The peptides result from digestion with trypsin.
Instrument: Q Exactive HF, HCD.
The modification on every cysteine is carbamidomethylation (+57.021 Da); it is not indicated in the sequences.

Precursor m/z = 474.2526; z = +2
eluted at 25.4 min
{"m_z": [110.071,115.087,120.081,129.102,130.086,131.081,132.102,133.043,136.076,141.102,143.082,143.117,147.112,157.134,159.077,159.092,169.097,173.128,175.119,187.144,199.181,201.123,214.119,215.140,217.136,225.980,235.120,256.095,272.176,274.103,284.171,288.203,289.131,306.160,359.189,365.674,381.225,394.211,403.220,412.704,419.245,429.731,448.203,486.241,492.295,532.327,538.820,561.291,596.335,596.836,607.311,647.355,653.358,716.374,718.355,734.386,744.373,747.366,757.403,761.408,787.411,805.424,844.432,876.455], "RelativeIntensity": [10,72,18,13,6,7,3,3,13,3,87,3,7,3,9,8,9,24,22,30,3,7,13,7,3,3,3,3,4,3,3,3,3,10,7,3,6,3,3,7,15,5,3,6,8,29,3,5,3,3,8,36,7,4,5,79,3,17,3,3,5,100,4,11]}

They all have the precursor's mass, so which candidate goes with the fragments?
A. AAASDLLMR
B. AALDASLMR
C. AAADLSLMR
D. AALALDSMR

(A)

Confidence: confident
Marked peaks:
115.087 a2
131.081 int AS-CO
143.082 b2
159.077 int AS
175.119 y1
214.119 b3
256.095 int ASD-H2O
274.103 int ASD
289.131 y2-NH3
306.160 y2
394.211 y7-H2O(2+)
403.220 y7(2+)
419.245 y3
429.731 y8-H2O(2+)
532.327 y4
647.355 y5
716.374 y6-H2O
734.386 y6
787.411 y7-H2O
805.424 y7
876.455 y8